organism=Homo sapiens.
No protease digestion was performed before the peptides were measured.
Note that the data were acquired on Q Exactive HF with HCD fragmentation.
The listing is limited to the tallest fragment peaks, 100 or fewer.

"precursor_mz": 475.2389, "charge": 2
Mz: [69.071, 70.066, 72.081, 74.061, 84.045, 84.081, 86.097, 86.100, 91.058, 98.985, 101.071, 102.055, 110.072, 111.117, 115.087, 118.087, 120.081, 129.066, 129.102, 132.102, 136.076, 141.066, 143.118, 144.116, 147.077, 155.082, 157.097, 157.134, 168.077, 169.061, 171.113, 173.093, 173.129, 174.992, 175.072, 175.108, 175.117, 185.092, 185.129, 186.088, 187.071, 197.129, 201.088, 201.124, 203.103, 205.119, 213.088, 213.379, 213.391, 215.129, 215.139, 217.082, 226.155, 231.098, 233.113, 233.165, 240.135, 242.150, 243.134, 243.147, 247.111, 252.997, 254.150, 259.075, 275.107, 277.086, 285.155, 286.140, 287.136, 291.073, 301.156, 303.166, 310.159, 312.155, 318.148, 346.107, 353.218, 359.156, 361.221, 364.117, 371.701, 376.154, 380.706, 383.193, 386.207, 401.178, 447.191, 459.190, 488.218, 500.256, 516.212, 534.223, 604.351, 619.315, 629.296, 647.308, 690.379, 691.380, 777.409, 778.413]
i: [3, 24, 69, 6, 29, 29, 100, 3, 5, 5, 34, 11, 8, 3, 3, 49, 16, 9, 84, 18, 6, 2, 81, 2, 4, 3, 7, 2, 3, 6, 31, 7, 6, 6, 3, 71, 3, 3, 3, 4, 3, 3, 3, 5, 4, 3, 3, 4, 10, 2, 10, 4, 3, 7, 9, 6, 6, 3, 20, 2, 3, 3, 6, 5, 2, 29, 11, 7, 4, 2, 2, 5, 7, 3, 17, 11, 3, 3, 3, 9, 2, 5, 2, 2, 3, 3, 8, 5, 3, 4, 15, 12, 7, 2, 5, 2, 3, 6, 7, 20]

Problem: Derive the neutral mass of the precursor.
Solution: Result 948.463 Da; calc: (m/z − 1.00728) × 2.

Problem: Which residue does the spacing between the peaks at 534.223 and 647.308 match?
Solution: The observed gap, 113.085, agrees with the residue mass of leucine or isoleucine (L/I), 113.084.

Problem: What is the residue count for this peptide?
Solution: Residues: 9.

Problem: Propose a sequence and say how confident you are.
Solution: {"AVM(+15.99)ESIQGV": 0.99}

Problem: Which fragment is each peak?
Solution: {"y1": 118.087, "y2": 175.108, "y3": 303.166, "b2": 171.113, "b3": 318.148, "b4": 447.191, "b5": 534.223, "b6": 647.308, "y2-H2O": 157.097, "y3-H2O": 285.155, "y3-NH3": 286.140, "b3-CH4SO": 254.150, "b4-CH4SO": 383.193, "b5-H2O": 516.212, "b6-H2O": 629.296, "a2": 143.118, "a6": 619.315, "internal SI-CO": 173.129, "internal QG": 186.088, "internal SI": 201.124, "internal ES": 217.082, "internal IQ": 242.150, "internal VM(+15.99)": 247.111, "internal M(+15.99)E-H2O": 259.075, "internal M(+15.99)E": 277.086, "internal M(+15.99)ES-H2O": 346.107, "internal M(+15.99)ES": 364.117, "internal VM(+15.99)E": 376.154, "internal SIQG": 386.207, "V immonium": 72.081, "E-H2O immonium": 84.045, "L/I immonium": 86.097, "Q immonium": 101.071, "E immonium": 102.055}

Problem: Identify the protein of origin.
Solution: Ubiquitin carboxyl-terminal hydrolase 28 (USP28, Q96RU2), residues 1063 to 1071.

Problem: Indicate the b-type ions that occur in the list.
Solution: b2, b3, b4, b5 and b6.